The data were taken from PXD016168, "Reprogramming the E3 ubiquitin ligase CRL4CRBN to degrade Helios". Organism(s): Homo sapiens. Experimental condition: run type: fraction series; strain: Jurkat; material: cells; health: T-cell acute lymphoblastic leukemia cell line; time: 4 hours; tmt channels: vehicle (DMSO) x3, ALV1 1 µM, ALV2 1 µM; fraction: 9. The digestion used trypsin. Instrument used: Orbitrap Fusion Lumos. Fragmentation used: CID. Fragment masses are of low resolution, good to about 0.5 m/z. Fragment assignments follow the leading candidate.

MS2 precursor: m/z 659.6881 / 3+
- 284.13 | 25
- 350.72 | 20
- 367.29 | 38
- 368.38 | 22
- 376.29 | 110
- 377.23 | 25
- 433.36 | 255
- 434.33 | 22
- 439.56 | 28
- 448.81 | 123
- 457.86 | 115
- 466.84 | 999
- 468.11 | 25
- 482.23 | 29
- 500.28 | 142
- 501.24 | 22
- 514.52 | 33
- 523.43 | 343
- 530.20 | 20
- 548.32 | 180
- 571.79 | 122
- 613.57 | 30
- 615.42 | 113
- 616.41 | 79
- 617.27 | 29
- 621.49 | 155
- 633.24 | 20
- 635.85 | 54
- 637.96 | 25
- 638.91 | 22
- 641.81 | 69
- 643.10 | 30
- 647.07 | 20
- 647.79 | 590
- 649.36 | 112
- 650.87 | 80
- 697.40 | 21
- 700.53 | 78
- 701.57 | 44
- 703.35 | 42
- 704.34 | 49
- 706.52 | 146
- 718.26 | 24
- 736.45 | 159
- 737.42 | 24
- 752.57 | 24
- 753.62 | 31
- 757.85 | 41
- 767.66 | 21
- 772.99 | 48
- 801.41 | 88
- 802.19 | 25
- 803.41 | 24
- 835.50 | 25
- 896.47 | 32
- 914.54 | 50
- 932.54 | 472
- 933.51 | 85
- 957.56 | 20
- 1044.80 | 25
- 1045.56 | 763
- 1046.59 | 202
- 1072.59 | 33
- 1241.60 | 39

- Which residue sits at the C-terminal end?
  Lysine, symbol K.

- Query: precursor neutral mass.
  Mass (neutral) 1976.042 Da, computed as (m/z − 1.00728) × 3.

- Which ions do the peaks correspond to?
  376.29,y1
433.36,y2
548.32,y3
649.36,y4
736.45,y5
835.50,y6
932.54,y7
466.84,y7++
571.79,b7++
1241.60,b8
621.49,b8++
801.41,b12++
706.52,b10-H2O++
457.86,y7-H2O++ or b5-H2O++
523.43,y8++ or b6++
1045.56,b6 or y8
377.23,y1 iso1
434.33,y2 iso1
737.42,y5 iso1
933.51,y7 iso1

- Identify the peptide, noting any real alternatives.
  (tmt)-WSNWEIPVSTDGK(tmt) - 0.99

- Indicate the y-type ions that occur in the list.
  y1, y2, y3, y4, y5, y6 and y7.